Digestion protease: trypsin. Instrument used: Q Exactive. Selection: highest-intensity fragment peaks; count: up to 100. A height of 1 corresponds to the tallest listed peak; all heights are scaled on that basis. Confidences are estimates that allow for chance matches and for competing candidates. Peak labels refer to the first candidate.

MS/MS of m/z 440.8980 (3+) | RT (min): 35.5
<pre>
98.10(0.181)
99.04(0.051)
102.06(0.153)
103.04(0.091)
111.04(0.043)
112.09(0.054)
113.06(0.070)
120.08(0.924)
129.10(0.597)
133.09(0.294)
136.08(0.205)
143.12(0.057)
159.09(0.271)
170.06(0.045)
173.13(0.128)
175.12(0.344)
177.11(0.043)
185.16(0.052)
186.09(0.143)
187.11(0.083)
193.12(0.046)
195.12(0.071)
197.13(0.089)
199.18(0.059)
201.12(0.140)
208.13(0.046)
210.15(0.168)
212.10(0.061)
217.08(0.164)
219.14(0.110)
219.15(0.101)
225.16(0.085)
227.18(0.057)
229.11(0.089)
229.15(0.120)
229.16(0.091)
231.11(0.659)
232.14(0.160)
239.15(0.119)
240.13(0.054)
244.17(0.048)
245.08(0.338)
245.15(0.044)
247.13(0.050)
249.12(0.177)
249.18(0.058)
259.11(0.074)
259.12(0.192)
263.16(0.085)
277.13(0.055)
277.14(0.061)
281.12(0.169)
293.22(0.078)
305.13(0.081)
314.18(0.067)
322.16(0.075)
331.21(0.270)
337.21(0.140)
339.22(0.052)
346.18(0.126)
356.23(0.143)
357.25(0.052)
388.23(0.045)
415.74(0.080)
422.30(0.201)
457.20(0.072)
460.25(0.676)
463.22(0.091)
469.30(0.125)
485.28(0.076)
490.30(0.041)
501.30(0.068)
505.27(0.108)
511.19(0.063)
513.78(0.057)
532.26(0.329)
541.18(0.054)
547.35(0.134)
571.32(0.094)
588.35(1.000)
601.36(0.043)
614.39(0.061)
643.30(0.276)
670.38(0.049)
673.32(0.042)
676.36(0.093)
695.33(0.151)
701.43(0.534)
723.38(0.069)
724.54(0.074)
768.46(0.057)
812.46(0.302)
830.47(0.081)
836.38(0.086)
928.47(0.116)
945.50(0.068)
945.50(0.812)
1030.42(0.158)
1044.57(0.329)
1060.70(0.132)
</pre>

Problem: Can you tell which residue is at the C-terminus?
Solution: R (arginine).

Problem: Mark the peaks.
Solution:
- y1 +R, 175.12
- y2 +G, 232.14
- y3 +V, 331.21
- y4 +E, 460.25
- y5 +K, 588.35
- y6 +I, 701.43
- y7 +E, 830.47
- y7^2+, 415.74
- y8 +D, 945.50
- y9 +V, 1044.57
- y3-NH3, 314.18
- y5-NH3, 571.32
- y7-H2O, 812.46
- y8-NH3, 928.47
- y9-H2O^2+, 513.78
- b2-H2O, 259.11
- a1, 102.06
- a2, 249.12
- int(DE-CO), 217.08
- int(DE), 245.08
- Imm-R-NH3, 112.09
- Imm-F, 120.08

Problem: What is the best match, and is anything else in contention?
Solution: EFVDEIKEVGR
Assignment confidence: 0.99

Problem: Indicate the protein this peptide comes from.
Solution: Rhodanese domain-containing protein (LOC112273511, A0A2K1IV25, Physcomitrium patens), residues 347 to 357.

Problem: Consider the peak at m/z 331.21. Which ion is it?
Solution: The ion y3 gives the peak at m/z 331.21; it corresponds to the last 3 residues (VGR), charge 1+.

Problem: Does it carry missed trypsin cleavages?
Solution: 1 skipped, after K7.